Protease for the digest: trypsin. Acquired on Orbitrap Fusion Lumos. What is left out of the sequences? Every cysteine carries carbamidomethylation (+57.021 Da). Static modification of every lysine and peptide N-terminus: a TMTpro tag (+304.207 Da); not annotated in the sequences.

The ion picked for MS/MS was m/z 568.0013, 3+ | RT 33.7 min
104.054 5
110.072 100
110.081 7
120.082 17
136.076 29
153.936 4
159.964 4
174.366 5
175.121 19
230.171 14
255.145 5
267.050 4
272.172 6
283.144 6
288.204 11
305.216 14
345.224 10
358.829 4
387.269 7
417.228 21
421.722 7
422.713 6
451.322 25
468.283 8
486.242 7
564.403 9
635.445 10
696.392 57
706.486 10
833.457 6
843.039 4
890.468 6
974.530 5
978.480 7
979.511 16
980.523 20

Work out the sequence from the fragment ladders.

From precursor m/z 568.0013 and charge 3+, the neutral mass comes to 1700.982 Da.

y series, C-terminal end first, starting from the mass of water plus a proton (19.018):
y1 451.322: +432.304 = K(+304.21)
y2 564.403: +113.081 = L/I
y3 635.445: +71.042 = A
y4 706.486: +71.041 = A
What is left from the last y ion to MH+: 995.50 = residues left unassigned

The b ladder begins at 1.007 (a proton) and is read from the N-terminus:
b1 468.283: +467.276 = Y with the terminal +304.21
b3 696.392: +228.109 = a gap that fits D + L/I, or E + V, or M + P (order open)
b4 833.457: +137.065 = H

b 833.457 plus y 706.486 differs from the neutral mass plus two protons by 163.05 = Y

Combined: Y{228.109}HYAALK. These steps give only the mass of each gap. Any L could be I.

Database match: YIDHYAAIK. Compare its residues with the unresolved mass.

228.109 = ID (calculated 228.111)
Peptide mass: 1700.975 Da (calculated).

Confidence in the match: 99%
Peak labels: imm. H at 110.07; b3+ at 696.39; imm. Y at 136.08; y1+ at 451.32; b4++ at 417.23; intact tag at 305.22; y4-NH3++ at 345.22; y3+ at 635.45; y4+ at 706.49; y2+ at 564.40; b1+ at 468.28; b4+ at 833.46